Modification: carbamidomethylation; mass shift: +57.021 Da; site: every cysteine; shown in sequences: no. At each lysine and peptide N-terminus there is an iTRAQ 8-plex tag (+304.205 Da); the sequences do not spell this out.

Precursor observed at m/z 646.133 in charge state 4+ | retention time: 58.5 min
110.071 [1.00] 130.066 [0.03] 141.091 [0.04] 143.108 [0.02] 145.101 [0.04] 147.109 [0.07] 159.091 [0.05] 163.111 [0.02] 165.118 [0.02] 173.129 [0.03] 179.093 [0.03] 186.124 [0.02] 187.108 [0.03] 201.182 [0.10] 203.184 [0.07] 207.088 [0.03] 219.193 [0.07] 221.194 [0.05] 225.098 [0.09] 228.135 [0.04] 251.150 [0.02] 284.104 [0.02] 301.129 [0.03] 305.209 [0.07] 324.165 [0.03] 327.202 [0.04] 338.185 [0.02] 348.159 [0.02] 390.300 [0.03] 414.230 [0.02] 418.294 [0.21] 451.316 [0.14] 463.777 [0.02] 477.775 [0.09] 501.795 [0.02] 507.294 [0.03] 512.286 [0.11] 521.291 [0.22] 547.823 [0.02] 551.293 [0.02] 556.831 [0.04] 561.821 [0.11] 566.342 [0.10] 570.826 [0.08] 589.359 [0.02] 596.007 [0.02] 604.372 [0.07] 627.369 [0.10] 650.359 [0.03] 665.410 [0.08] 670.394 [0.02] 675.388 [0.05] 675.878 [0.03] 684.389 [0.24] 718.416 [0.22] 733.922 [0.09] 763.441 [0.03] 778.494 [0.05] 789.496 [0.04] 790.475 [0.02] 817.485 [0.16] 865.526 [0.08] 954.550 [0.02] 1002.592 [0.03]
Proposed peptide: IWNVHSVLNVLHSLVDK (very high, 99%)
Calculated mass: 2580.5002 Da
Explained intensity: 79%
Protein match: Eukaryotic translation initiation factor 3 subunit L (EIF3L, A0A8C2SG83)
Protein positions: 221-237
Organism: Capra hircus
Precursor neutral mass: 2580.503 Da
Residues the ladder does not order: none
Fragment assignments:
- imm. H, 110.071
- imm. W, 159.091
- int(SV), 187.108
- int(HS-H2O), 207.088
- int(HS), 225.098
- int(LN), 228.135
- int(LH), 251.150
- int(WN), 301.129
- intact tag, 305.209
- int(VHS), 324.165
- int(VLN), 327.202
- a1, 390.300
- int(SVLN), 414.230
- b1, 418.294
- y1, 451.316
- b5++, 477.775
- y6++, 501.795
- b6-H2O++, 512.286
- b6++, 521.291
- b7-H2O++, 561.821
- y2, 566.342
- b7++, 570.826
- b2, 604.372
- b8++, 627.369
- y3, 665.410
- b9-H2O++, 675.388
- b9-NH3++, 675.878
- b9++, 684.389
- b3, 718.416
- b10++, 733.922
- y4, 778.494
- b4, 817.485
- y5, 865.526
- b5, 954.550
- y6, 1002.592

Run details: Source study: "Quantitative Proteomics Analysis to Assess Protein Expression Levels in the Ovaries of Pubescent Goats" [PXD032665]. The biological material was derived from Capra hircus. Enzyme used for proteolysis: trypsin. The instrument used was Q Exactive HF.